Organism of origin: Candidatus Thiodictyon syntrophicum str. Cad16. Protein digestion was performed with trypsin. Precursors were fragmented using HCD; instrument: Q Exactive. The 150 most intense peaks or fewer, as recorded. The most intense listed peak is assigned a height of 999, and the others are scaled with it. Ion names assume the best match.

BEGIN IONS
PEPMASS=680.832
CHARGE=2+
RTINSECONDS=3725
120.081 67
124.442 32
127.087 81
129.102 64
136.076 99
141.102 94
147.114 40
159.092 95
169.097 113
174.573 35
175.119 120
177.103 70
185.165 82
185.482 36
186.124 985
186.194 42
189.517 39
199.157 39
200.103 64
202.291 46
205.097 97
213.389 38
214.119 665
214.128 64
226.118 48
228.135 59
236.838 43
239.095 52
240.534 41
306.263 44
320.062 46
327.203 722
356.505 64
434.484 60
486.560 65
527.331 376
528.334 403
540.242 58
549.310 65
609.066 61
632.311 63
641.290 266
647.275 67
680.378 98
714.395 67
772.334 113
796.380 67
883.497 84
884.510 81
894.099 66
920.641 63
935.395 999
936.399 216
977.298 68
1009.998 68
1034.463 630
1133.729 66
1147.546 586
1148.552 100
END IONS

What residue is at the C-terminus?
Arginine, symbol R.

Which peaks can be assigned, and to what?
136.076 immonium Y, 175.119 y1, 186.124 a2, 214.119 b2, 327.203 b3, 540.242 y4, 641.290 y5, 772.334 y6, 935.395 y7, 936.399 y7 M+1, 1034.463 y8, 1147.546 y9, 1148.552 y9 M+1

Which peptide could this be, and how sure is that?
NVLVYMTYSDR
Confidence in the match: 99%
Alternative assignments: none found

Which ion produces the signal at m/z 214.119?
The ion b2 accounts for m/z 214.119: the first 2 residues (NV), charge 1+.